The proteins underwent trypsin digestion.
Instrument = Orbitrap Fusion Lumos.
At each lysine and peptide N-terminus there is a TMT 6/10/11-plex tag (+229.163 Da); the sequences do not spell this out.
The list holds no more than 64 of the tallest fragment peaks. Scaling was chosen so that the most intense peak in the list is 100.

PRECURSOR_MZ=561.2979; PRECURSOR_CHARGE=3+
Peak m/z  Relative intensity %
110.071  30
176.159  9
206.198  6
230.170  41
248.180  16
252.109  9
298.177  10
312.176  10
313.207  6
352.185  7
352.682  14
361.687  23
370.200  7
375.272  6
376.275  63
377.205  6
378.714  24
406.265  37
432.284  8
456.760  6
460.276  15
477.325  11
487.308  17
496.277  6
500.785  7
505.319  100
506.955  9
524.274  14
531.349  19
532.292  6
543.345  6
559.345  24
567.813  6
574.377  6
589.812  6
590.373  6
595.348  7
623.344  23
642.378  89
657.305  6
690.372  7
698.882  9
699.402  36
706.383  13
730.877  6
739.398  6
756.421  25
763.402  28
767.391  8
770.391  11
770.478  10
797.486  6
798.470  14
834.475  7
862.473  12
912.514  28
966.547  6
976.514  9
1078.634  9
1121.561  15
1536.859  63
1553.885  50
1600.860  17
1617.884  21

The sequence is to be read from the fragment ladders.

The precursor at m/z 561.2979 with charge 3+ has a neutral mass of 1680.872 Da.

y series, C-terminal residue first, counted from water plus a proton (19.018):
y1 376.275: +357.257 = K(+229.16)
y2 505.319: +129.044 = E
y3 642.378: +137.059 = H
y4 756.421: +114.043 = N
y 912.514: +156.093 = tentatively R, or G + V, order unknown
MH+ exceeds the last y ion by 769.37, corresponding to a gap, not read here

b series, N-terminal end first, starting from the mass of a proton (1.007):
b1 377.205: +376.198 = M(+15.99) with the terminal +229.16
b2 524.274: +147.069 = F
b3 623.344: +99.070 = V

Given the precursor mass, the b ion at 623.344 and the y ion at 912.514 break bonds that are 147.03 apart: M(+15.99)

That gives M[+15.9949]FVM[+15.9949]{156.093}NHEK; these steps do not settle the rest.

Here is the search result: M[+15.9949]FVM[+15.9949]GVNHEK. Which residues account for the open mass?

Gap 156.093 -> GV (156.090)
Calculated mass 1680.873 Da; observed 1680.872 Da.

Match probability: 99%
Peak assignments: y1 = 376.275; y2 = 505.319; y3 = 642.378; y4 = 756.421; y4(2+) = 378.714; y6 = 912.514; y6(2+) = 456.760; b1 = 377.205; b2 = 524.274; b3 = 623.344; y2-18 = 487.308; y4-17 = 739.398; y4-17(2+) = 370.200; b2-64 = 460.276; b3-64 = 559.345; b4-64 = 706.383; b5-64 = 763.402; b6-64 = 862.473; b7-64 = 976.514; a2 = 496.277; a3 = 595.348; int NH = 252.109; H immonium = 110.071; tag ion = 230.170